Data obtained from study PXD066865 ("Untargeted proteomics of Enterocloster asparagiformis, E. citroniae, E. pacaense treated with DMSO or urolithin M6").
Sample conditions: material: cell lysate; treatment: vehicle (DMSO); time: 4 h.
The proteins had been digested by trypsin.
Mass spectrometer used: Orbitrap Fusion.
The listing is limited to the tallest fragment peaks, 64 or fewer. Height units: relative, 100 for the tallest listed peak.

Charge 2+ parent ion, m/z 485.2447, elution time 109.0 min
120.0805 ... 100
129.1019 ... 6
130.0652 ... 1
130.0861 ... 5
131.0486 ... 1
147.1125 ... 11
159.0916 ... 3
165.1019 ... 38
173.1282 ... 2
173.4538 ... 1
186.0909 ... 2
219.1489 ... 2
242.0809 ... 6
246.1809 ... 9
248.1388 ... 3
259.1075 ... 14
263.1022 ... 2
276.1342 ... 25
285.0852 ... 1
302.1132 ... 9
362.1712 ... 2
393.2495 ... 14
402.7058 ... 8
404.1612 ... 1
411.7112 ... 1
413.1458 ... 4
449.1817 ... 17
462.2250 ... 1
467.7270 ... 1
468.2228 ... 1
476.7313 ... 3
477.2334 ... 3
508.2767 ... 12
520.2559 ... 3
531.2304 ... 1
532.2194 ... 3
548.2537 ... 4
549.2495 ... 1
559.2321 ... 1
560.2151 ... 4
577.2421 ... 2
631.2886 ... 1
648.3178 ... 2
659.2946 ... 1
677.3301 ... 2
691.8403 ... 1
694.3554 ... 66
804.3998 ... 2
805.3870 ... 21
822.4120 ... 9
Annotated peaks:
immonium F	120.08
y1-H2O	129.10
y1-NH3	130.09
y1	147.11
immonium W	159.09
y2	246.18
a2	248.14
b2-NH3	259.11
internal-DF	263.10
b2	276.13
internal-WD	302.11
internal-DFV	362.17
y3	393.25
y6-H2O^2	402.71
y6^2	411.71
internal-WDF	449.18
precursor-NH3^2	476.73
precursor-NH3^2 13C	477.23
y4	508.28
internal-WDFV	548.25
a4	549.25
b4-H2O	559.23
b4-NH3	560.22
b4	577.24
y5-NH3	677.33
y5	694.36
y6-H2O	804.40
y6-NH3	805.39
y6	822.41
Proposed sequence: FQWDFVK
Chance of being right: 0.99
Also possible: none
Elemental formula: C49H64N10O11 | Calculated mass: 968.4756 Da | Matched intensity: 82% | Bonds covered: 6 of 6 | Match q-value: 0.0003 | Residues whose order the peaks leave open: none